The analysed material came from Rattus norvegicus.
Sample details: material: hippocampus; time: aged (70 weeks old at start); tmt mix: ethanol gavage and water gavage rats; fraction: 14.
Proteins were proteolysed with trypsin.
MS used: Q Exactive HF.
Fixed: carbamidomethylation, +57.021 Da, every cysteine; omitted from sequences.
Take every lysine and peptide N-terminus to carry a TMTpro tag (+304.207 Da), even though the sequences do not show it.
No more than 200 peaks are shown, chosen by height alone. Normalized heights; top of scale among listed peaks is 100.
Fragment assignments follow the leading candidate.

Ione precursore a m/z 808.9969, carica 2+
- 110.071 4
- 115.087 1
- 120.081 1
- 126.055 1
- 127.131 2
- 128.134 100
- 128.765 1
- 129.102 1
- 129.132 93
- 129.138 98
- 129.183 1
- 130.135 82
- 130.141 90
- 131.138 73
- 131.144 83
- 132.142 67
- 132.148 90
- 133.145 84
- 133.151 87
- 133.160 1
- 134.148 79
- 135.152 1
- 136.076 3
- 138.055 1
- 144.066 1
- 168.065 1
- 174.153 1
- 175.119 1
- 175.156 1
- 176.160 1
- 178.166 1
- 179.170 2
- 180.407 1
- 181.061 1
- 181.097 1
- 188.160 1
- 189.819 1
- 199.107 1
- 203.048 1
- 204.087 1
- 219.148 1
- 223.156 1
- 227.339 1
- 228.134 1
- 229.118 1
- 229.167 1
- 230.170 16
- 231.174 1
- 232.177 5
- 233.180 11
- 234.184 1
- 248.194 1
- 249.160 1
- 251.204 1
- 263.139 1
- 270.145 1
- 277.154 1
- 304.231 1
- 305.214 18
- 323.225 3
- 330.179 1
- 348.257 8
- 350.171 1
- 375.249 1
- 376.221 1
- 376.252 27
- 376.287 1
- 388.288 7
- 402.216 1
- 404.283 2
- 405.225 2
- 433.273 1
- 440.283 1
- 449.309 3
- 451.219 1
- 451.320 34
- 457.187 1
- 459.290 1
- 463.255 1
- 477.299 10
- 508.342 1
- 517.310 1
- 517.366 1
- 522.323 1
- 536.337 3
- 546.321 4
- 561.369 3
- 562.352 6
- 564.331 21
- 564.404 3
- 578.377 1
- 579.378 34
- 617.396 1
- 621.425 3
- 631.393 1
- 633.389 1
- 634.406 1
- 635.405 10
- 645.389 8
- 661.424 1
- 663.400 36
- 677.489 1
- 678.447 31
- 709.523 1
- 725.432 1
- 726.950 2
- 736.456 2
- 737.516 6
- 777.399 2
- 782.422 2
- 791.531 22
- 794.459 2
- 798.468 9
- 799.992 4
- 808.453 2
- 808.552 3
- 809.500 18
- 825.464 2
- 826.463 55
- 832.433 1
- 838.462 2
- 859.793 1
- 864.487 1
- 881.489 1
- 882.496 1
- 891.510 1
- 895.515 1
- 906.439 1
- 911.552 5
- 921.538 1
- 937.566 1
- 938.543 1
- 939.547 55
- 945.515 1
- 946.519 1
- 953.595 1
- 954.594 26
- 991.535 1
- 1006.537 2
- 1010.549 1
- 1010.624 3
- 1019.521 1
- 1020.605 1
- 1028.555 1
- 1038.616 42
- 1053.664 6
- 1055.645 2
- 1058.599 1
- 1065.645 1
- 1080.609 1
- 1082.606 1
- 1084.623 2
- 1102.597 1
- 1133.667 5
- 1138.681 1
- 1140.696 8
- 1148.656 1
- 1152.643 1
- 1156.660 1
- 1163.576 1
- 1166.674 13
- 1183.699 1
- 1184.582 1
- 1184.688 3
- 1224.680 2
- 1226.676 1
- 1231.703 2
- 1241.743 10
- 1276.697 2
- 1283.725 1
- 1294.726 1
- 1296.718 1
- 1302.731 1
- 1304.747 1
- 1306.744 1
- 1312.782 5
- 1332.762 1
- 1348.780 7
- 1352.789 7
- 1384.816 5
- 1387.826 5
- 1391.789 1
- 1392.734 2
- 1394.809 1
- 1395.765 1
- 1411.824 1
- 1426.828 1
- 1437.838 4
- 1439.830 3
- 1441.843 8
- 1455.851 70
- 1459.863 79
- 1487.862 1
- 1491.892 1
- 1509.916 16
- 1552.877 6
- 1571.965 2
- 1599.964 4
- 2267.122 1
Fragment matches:
- 451.320: y1 +K
- 579.378: y2 +Q
- 678.447: y3 +V
- 791.531: y4 +L
- 954.594: y5 +Y
- 1053.664: y6 +V
- 1140.696: y7 +S
- 1241.743: y8 +T
- 376.252: b1 +A
- 477.299: b2 +T
- 564.331: b3 +S
- 663.400: b4 +V
- 826.463: b5 +Y
- 939.547: b6 +L
- 1038.616: b7 +V
- 1166.674: b8 +Q
- 561.369: y2-H2O
- 562.352: y2-NH3
- 661.424: y3-NH3
- 937.566: y5-NH3
- 459.290: b2-H2O
- 546.321: b3-H2O
- 645.389: b4-H2O
- 921.538: b6-H2O
- 1020.605: b7-H2O
- 1148.656: b8-H2O
- 348.257: a1
- 449.309: a2
- 536.337: a3
- 635.405: a4
- 798.468: a5
- 911.552: a6
- 1010.624: a7
- 1138.681: a8
- 799.992: prec-H2O++
- 228.134: int VQ
- 249.160: int YL-CO
- 263.139: int VY
- 277.154: int YL
- 350.171: int SVY
- 376.221: int VYL
- 451.219: int TSVY
- 463.255: int SVYL
- 136.076: Y immonium
- 305.214: tag ion
- 127.131: tag reporter
- 128.134: tag reporter
- 129.132: tag reporter
- 129.138: tag reporter
- 130.135: tag reporter
- 130.141: tag reporter
- 131.138: tag reporter
- 131.144: tag reporter
- 132.142: tag reporter
- 132.148: tag reporter
- 133.145: tag reporter
- 133.151: tag reporter
- 134.148: tag reporter
- 135.152: tag reporter
Assignment: ATSVYLVQK
Reliability: 0.99
Modifications: only the fixed ones | Formula: C62[13C]14H127N13[15N]4O20 | Theoretical neutral mass: 1615.9794 Da | Mass error: -0.1 ppm | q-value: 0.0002 | Protein: DIS3-like exonuclease 2 (Dis3l2, A0A0G2K6W6) | Location: 443-451 | Observed mass: 1615.979 Da | Stretches of unproven order: none